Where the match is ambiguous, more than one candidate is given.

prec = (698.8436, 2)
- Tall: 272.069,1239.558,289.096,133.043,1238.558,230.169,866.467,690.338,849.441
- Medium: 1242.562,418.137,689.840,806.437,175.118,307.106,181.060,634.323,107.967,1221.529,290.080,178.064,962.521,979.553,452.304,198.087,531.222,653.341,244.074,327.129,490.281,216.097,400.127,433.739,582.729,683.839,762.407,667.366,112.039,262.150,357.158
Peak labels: 133.043 [imm. C(cam)], 175.118 [y1], 230.169 [intact tag], 262.150 [y2], 272.069 [b2-H2O], 289.096 [int. C(cam)Q], 290.080 [b2], 400.127 [b3-H2O], 418.137 [b3], 433.739 [y5^2], 490.281 [y6^2], 531.222 [b4], 634.323 [y8^2], 689.840 [precursor-H2O^2], 690.338 [precursor-NH3^2], 762.407 [y4-NH3], 849.441 [y5-NH3], 866.467 [y5], 962.521 [y6-NH3], 979.553 [y6]
Best match: (ac)-SC(cam)QISC(cam)K(tmt)SR
P(correct): 99%
Elemental formula: C52[13C]4H98N17[15N]O19S2 | Precursor error: -5.4 ppm | Explained intensity: 60% | Backbone bonds with an ion: 6 of 8 | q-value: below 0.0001 | Source protein: Keratin, type II cytoskeletal 2 epidermal (KRT2, P35908) | Protein positions: 2-10 | Organism: Homo sapiens

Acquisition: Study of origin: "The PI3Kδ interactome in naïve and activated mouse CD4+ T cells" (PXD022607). Derived from Mus musculus. Recorded for this sample: material: CD4+ T cell blasts; extract: streptavidin affinity purification; mixed: p110δ-AviTag vs control pull-down, unstimulated vs TCR-stimulated. Protein digestion was performed with trypsin. Acquired on Q Exactive Plus with HCD.